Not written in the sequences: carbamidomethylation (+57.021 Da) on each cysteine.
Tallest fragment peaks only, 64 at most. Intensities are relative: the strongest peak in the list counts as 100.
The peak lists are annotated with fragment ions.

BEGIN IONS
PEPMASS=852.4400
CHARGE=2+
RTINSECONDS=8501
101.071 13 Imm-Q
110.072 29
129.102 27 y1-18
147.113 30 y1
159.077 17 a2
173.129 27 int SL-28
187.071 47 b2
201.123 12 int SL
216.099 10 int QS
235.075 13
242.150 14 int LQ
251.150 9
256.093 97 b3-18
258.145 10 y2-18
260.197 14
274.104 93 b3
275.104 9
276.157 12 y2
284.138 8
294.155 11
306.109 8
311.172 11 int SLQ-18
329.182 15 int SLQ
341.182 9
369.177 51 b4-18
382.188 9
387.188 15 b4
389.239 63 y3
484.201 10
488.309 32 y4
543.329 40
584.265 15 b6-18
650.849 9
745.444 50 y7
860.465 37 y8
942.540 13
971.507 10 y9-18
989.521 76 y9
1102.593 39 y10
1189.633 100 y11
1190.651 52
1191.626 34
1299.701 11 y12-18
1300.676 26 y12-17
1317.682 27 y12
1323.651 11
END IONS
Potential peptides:
1. DASLQSIEDGSLVLEK, 0.99
PTMs: none
Calculated monoisotopic mass: 1702.8625 Da
Mass error: +1.7 ppm
Intensity explained: 77%
Cleavages seen: 12 of 15
Neutral mass: 1702.865 Da
Residues whose order the peaks leave open: D1-A2, G10-L12

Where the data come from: Enzyme used for proteolysis: trypsin. Note that the instrument was Q Exactive.